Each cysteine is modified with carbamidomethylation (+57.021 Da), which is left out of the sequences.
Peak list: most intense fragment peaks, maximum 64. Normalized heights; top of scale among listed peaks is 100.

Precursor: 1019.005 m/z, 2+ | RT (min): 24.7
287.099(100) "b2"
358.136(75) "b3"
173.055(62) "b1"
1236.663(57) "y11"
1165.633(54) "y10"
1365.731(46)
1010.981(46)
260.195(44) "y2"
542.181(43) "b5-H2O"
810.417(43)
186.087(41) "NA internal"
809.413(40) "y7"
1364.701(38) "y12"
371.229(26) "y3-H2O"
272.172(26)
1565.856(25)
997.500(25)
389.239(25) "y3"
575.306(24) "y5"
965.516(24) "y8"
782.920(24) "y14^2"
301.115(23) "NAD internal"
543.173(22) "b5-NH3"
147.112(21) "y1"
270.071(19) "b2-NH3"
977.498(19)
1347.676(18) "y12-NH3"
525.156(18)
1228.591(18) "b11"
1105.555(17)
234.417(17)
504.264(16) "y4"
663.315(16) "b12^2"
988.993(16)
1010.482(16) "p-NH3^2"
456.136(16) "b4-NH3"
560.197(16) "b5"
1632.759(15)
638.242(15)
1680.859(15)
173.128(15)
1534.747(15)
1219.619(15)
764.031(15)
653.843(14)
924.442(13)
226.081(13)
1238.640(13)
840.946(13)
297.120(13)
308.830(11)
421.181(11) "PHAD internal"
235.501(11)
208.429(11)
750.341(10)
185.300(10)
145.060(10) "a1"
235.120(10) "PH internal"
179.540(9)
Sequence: [Carbamyl]-ENADSLQASLRPHADELK
Match confidence: firm, 99%
Modified residues: carbamylation on the N-terminus; Bonds covered: 16 of 17; From protein: Apolipoprotein A-IV (APOA4, P06727); Protein positions: 170-187; Species: Homo sapiens; Precursor neutral mass: 2035.995 Da; Order not shown by the fragments: S9-L10

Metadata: Species of origin: Homo sapiens. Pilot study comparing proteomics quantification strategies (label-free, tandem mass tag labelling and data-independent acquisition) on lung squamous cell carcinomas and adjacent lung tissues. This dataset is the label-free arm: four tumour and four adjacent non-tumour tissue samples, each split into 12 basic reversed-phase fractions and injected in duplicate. The sample: material: lung tissue; clinical group: adjacent non-tumor lung; method: label-free LC-MS/MS, Q Exactive, basic reversed-phase fractionation; fraction: bRPLC fraction 06. For digestion, trypsin was used. Fragmentation mode: HCD.